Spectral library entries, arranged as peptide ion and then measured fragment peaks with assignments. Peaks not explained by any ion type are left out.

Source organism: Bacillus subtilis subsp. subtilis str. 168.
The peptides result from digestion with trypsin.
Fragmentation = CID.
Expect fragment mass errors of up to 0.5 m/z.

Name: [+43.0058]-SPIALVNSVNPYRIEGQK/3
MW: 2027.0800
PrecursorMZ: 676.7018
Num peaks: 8
412.29 4 b4
525.37 5 b5
633.52 100 y17^3+
646.18 10 y11^2+
702.88 17 y12^2+
752.73 25 y13^2+
809.20 22 y14^2+
844.78 20 y15^2+
Reliability: 0.85

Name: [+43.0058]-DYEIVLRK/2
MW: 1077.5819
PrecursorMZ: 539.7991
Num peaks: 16
303.30 9 y2
322.08 9 b2
416.38 19 y3
433.13 4 b3-H2O
451.11 26 b3
460.87 100 y7^2+
515.41 45 y4
516.49 8 y4 isotope
564.23 16 b4
611.44 9 y5-NH3
628.51 50 y5
629.47 8 y5 isotope
663.33 10 b5
757.58 19 y6
932.57 13 b7
933.56 5 b7 isotope
Reliability: 0.85

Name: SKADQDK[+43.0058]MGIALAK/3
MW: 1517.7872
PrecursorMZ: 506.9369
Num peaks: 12
331.27 10 y3
352.21 13 y7^2+
402.23 28 y4 or b4
408.64 16 b7^2+
437.80 7 y8^2+
515.35 10 y5
559.28 8 b10^2+ or y10^2+
572.36 100 y6
573.44 8 y6 isotope
645.30 8 b6
686.97 11 b13^2+
703.40 53 y7
Reliability: 0.85